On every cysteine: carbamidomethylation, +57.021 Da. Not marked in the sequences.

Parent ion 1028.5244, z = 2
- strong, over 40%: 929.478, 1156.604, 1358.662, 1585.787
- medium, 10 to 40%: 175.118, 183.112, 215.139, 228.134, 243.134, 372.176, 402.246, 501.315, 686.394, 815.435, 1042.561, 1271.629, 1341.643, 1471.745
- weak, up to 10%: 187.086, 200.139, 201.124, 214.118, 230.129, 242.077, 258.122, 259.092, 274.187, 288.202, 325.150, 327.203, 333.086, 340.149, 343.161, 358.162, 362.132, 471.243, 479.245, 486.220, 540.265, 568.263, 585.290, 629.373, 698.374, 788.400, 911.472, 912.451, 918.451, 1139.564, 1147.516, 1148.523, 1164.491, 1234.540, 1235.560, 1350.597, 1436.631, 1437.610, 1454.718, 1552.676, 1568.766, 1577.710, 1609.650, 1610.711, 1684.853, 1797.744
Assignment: IEEVNLSDNINEGQVQVR
Reliability: 99%
Elemental formula: C85H142N26O33
Calculated mass: 2055.0233 Da
Share of listed intensity explained: 80%
Bond coverage: 16 of 17
From protein: Prostaglandin reductase 2 (PTGR2, A0A6J2B626)
Protein positions: 25-42
Organism: Zalophus californianus
Precursor neutral mass: 2055.034 Da
Labelled peaks: 175.12 (y1), 274.19 (y2), 402.25 (y3), 501.32 (y4), 629.37 (y5), 686.39 (y6), 815.44 (y7), 929.48 (y8), 1042.56 (y9), 1156.60 (y10), 1271.63 (y11), 1358.66 (y12), 1471.75 (y13), 1585.79 (y14), 1684.85 (y15), 243.13 (b2), 372.18 (b3), 471.24 (b4), 585.29 (b5), 698.37 (b6), 911.47 (y8-18), 912.45 (y8-17), 1341.64 (y12-17), 1454.72 (y13-17), 1568.77 (y14-17), 568.26 (b5-17), 215.14 (a2), 183.11 (internal LS-18), 200.14 (internal NL-28), 201.12 (internal LS), 214.12 (internal VN), 228.13 (internal NL), 259.09 (internal EE), 325.15 (internal EVN-18), 327.20 (internal VNL), 340.15 (internal EEV-18), 343.16 (internal EVN), 358.16 (internal EEV)

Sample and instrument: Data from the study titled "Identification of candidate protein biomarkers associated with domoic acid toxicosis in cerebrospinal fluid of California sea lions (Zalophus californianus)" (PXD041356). The sample derives from Zalophus californianus. The sample: material: cerebrospinal fluid; setting: stranded animals in rehabilitation, collected post-mortem. Peptides were produced with trypsin as the protease. The mass spectrometer used for acquisition was Orbitrap Fusion Lumos.